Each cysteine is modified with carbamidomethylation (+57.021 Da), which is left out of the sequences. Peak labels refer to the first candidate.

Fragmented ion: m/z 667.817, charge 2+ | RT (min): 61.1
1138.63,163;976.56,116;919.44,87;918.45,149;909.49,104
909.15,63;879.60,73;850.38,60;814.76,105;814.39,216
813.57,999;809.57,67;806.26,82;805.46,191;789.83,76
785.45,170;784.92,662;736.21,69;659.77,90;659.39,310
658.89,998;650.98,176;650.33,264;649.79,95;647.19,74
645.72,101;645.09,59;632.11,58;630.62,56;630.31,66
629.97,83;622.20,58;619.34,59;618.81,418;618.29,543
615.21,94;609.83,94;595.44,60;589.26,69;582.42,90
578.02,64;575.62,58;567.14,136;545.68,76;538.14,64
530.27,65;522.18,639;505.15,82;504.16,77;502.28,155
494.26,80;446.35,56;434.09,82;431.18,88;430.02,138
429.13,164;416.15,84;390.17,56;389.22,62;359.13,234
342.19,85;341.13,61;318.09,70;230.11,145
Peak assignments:
502.28 y5
813.57 y8 +PTL
976.56 y9 +Y
230.11 b2 +DN
359.13 b3 +E
522.18 b4 +Y
341.13 b3-H2O
342.19 b3-NH3
504.16 b4-H2O
505.15 b4-NH3
494.26 a4
658.89 precursor-H2O 2+
814.39 y8 isotope
Peptide call: DNEYPTLNGGVR
Estimated confidence: 0.99
Chemical formula: C56H87N17O21; Calculated mass: 1333.6262 Da; Protein: Glycosyl hydrolase family 32 N-terminal domain-containing protein (AB1Y20_003231, A0AB34JBF9); Protein's organism: Prymnesium parvum; Neutral mass: 1333.619 Da; Order taken from the database: D1-N2, P5-L7, N8-R12

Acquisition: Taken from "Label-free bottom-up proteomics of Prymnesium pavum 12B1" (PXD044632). The specimen is from Prymnesium parvum. Sample details: strain: 12B1; material: lyophilized cell pellet; extract: tryptic peptides (urea/SDS lysate). Proteins were subjected to digestion with trypsin. Tandem mass spectra were obtained on Orbitrap Fusion by means of CID fragmentation. Fragment masses are of low resolution, good to about 0.5 m/z.